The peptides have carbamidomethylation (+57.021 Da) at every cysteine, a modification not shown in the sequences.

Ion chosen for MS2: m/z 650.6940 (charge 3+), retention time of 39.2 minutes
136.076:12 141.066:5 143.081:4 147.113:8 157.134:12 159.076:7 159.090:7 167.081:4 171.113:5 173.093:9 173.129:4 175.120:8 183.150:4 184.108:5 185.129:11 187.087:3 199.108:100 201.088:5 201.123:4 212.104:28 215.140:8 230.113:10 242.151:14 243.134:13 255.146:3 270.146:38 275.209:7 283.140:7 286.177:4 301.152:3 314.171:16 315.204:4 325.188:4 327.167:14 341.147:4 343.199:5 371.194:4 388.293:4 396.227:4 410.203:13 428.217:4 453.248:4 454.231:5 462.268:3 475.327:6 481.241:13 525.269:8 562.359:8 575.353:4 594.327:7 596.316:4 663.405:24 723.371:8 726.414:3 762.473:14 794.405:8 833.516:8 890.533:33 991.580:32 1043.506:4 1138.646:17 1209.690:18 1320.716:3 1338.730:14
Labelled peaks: 147.11 y1+ +K, 275.21 y2+ +K, 388.29 y3+ +L, 475.33 y4+ +S, 562.36 y5+ +S, 663.41 y6+ +T, 762.47 y7+ +V, 833.52 y8+ +A, 890.53 y9+ +G, 991.58 y10+ +T, 1138.65 y11+ +F, 1209.69 y12+ +A, 1338.73 y13+ +E, 726.41 y14++ +L, 199.11 b2+ +[Formyl]-VA, 270.15 b3+ +A, 327.17 b4+ +G, 428.22 b5+ +T, 1320.72 y13-H2O+, 410.20 b5-H2O+, 481.24 b6-H2O+, 594.33 b7-H2O+, 723.37 b8-H2O+, 794.41 b9-H2O+, 171.11 a2+, 242.15 a3+, 141.07 int GT-H2O, 143.08 int AA, 157.13 int AL-CO, 159.08 int GT, 173.09 int TA, 173.13 int VT-CO, 185.13 int AL, 201.09 int EA, 201.12 int VT, 212.10 int AGT-H2O, 215.14 int LE-CO, 230.11 int AGT, 243.13 int LE, 286.18 int TAL, 301.15 int AAGT, 314.17 int ALE, 343.20 int GTAL
Best hit: [Formyl]-VAAGTALEAFTGAVTSSLKK
Probability: 0.85
Competing matches: none of these (0.15)
PTMs: formylation on the N-terminus
Monoisotopic mass: 1949.0470 Da
Precursor mass error: +6.8 ppm
Intensity explained: 84%
Cleavages seen: 18 of 19
Source protein: HU, DNA-binding transcriptional regulator, beta subunit (hupB, A0A0K2G735)
Location: 19-38
Organism: Nitrospira moscoviensis
Measured neutral mass: 1949.060 Da

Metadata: The material is from Nitrospira moscoviensis. Experimental condition: strain: M-1; genome: NZ_CP011801.1; material: cells; medium: NOB mineral salts medium with nitrite; setting: membrane bioreactor, steady state; extract: membrane protein fraction (DDM solubilised). The digestion used trypsin. Data were collected on Q Exactive.